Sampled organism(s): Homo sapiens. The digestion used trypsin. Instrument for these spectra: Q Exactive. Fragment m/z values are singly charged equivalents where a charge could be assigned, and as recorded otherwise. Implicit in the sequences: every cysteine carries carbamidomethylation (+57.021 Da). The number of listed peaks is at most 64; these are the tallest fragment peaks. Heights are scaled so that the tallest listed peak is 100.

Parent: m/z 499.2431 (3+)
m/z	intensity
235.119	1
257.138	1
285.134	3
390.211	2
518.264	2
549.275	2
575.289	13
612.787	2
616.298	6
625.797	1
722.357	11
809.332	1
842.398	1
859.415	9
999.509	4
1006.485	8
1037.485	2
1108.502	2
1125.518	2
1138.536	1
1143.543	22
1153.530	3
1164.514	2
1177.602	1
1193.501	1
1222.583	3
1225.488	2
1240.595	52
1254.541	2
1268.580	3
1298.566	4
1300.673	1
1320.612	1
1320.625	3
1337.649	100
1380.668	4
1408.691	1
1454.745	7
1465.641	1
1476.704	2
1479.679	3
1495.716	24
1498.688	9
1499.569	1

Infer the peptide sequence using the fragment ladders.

Taking the precursor at m/z 499.2431 with its charge of 3+, we get a neutral mass of 1494.707 Da.

y-ion series, C-terminus onward, starting at 19.018 (water plus a proton):
y ion 390.211: +371.193 = a gap of unknown composition
y ion 518.264: +128.053 = Q
y ion 575.289: +57.025 = G
y ion 722.357: +147.068 = F
y ion 859.415: +137.058 = H
y ion 1006.485: +147.070 = F
y ion 1143.543: +137.058 = H
y ion 1240.595: +97.052 = P
y ion 1337.649: +97.054 = P
y ion 1408.691: +71.042 = A
Gap between the last y ion and the whole peptide (MH+): 87.02 = S

Together the steps give SAPPHFHFGQ{371.193}, with each open stretch written as its mass.

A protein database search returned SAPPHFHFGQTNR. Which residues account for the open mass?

- TNR: calculated 371.192, observed 371.193
Whole peptide: calculated 1494.712 Da, measured 1494.707.

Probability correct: 0.99
What each peak is: y3 (390.211), y4 (518.264), y5 (575.289), y6 (722.357), y7 (859.415), y8 (1006.485), y9 (1143.543), y10 (1240.595), y11 (1337.649), y12 (1408.691), y10-H2O (1222.583), y11-NH3 (1320.625), parent (1495.716), int(PH) (235.119), int(HF-CO) (257.138), int(HF) (285.134), int(PPHFH) (616.298)